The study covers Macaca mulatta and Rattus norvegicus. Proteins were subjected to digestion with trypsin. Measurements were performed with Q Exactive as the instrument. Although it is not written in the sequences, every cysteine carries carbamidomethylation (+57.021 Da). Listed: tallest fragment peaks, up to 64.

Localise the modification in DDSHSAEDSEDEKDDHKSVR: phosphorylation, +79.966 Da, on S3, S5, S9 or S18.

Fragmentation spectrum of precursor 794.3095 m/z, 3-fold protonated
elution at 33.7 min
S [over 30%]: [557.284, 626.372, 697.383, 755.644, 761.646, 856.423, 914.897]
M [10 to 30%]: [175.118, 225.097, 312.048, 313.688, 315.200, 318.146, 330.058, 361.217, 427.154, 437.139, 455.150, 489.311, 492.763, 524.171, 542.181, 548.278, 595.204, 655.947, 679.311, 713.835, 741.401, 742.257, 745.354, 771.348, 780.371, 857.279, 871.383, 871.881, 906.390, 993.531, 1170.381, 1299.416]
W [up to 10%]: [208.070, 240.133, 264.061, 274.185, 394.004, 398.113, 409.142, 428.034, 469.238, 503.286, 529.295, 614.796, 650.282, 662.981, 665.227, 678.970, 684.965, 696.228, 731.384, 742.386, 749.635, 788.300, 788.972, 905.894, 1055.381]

It is on S9, making the peptide DDSHSAEDS(ph)EDEKDDHKSVR. With the modification on S9 there is a fit to b5 at 542.181, b7 at 742.257 and b8 at 857.279; with it on S5 there is not. b4 at 455.150, b5 at 542.181 and b7 at 742.257 can be explained by S9 but not by S3. What is seen for y9^2+ at 557.284, y5 at 626.372 and y7 at 856.423 fits S9 and does not fit S18.

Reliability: confident, 99%
Assignments: p-H3PO4^3+ = 761.646 | y5 = 626.372 | y16-H3PO4^2+ = 914.897 | y7 = 856.423 | y9^2+ = 557.284 | y3 = 361.217 | y6 = 741.401 | internal-SH = 225.097 | b5 = 542.181 | b4 = 455.150 | y1 = 175.118 | y15-H3PO4^2+ M+1 = 871.881 | internal-KSV = 315.200 | a4 = 427.154 | y4 = 489.311 | y15-H3PO4^2+ = 871.383 | y8^2+ = 492.763 | y5^2+ = 313.688 | y9-H2O^2+ = 548.278 | b11-H3PO4 = 1170.381 | y12-H3PO4^2+ = 713.835 | b7 = 742.257 | b4-H2O = 437.139 | b5-H2O = 524.171 | y13-H3PO4^2+ = 771.348 | y11^2+ = 679.311 | b6-H2O = 595.204 | b12-H3PO4 = 1299.416 | b8 = 857.279 | p-H2O^3+ = 788.300 | y10^2+ = 614.796 | y2 = 274.185